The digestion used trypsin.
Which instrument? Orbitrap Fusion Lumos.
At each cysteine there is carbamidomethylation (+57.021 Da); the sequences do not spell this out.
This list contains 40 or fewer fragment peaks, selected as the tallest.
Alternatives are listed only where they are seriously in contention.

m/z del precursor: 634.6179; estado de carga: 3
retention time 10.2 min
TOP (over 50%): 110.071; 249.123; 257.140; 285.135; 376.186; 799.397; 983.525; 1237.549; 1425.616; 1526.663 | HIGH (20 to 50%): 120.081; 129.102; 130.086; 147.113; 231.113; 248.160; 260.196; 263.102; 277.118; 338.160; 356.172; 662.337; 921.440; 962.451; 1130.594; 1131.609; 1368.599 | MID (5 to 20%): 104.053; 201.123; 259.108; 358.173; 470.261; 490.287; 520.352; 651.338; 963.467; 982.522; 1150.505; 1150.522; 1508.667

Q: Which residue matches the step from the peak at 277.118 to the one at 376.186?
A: They sit 99.068 apart, and that matches valine (V) (residue mass 99.068).

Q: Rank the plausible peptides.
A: {"EFVTGMSGMYHGDLTEK": "99%"}

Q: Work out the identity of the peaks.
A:
104.053: imm. M
110.071: imm. H
120.081: imm. F
129.102: y1-H2O
130.086: y1-NH3
147.113: y1
201.123: int VT
249.123: a2
259.108: b2-H2O
277.118: b2
358.173: b3-H2O
376.186: b3
490.287: y4
662.337: y6
799.397: y7
962.451: y8
1150.522: y10
1237.549: y11
1368.599: y12
1425.616: y13
1508.667: y14-H2O
1526.663: y14

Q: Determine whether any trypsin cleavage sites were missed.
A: Zero missed sites.

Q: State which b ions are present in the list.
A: b2 and b3.

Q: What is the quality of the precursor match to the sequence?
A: The calculated m/z comes out at 634.6185, for an error of -0.9 ppm.